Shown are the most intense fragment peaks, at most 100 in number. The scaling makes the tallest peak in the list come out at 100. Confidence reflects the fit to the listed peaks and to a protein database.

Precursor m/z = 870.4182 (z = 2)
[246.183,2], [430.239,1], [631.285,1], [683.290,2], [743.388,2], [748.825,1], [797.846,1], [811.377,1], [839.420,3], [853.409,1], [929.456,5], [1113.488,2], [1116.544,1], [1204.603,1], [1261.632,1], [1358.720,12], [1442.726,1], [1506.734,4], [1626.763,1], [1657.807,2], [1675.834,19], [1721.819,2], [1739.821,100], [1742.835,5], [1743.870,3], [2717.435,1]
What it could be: {"FSM(+15.99)PGFKGEGPEVDVK": "90%"}
Modifications: oxidation on M3
Precursor mass error: -1.0 ppm
Share of listed intensity explained: 72%
Protein match: Neuroblast differentiation-associated protein AHNAK (AHNAK, Q09666)
Position in protein: 1390-1405
Species: Homo sapiens
Residues whose order the peaks leave open: F1-M3, G8-E9, G10-D14, V15-K16
Peak labels:
1739.821 prec
1358.720 y13
929.456 y9
743.388 y7
683.290 b6
246.183 y2
1261.632 y12
1204.603 y11
811.377 b7

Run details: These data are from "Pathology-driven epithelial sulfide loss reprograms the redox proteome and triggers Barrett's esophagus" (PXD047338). The sample was taken from Homo sapiens. Sample details: material: esophageal biopsy. Protein digestion was performed with trypsin. For these measurements the instrument was timsTOF Pro 2.